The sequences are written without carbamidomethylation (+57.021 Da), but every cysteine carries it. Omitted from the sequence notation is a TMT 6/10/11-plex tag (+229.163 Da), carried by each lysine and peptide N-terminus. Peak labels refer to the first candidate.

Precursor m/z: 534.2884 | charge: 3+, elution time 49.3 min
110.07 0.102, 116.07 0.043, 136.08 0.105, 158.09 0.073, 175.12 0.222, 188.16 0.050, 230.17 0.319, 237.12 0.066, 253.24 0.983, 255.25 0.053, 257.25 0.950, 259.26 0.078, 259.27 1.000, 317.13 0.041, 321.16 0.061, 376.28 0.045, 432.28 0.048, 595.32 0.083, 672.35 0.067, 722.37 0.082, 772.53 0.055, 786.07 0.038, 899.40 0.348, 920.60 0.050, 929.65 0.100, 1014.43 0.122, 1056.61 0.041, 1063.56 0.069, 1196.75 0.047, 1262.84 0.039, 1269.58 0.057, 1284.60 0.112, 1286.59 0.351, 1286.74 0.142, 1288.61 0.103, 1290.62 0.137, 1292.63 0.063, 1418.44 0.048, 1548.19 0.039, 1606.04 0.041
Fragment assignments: y1+ +R 175.12, y5+ 595.32, y8+ +GSC 899.40, y9+ +D 1014.43, b6+ 1063.56, y1-NH3+ 158.09, y2-NH3+ 321.16, imm(Y) 136.08, tag ion 230.17
Peptide: KDGSCGVTYR
Probability correct: 99%
Lower-ranked matches: none found
Modifications: only the fixed ones | Formula: C62[13C]8H115N17[15N]2O21S | Monoisotopic mass: 1599.8445 Da | Precursor error: -0.7 ppm | Backbone bonds with an ion: 5 of 9 | Source protein: Calponin-homology (CH) domain-containing protein (MGAL_10B092334B, A0A8B6CEG0) | Taxon: Mytilus galloprovincialis | Observed mass: 1599.843 Da | Order not fixed by the main ion series: G3-C5, V7-Y9

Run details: Biological source: Mytilus galloprovincialis. Conditions of this sample: run type: fraction series; material: gills; mixed conditions: control, solvent control (acetone) and TDCPP 10 µg/L at 7 and 28 days; extract: high pH reversed-phase peptide fraction; fraction: fraction 5. Peptides were generated by digestion with trypsin. Mass spectrometer used: LTQ Orbitrap Elite.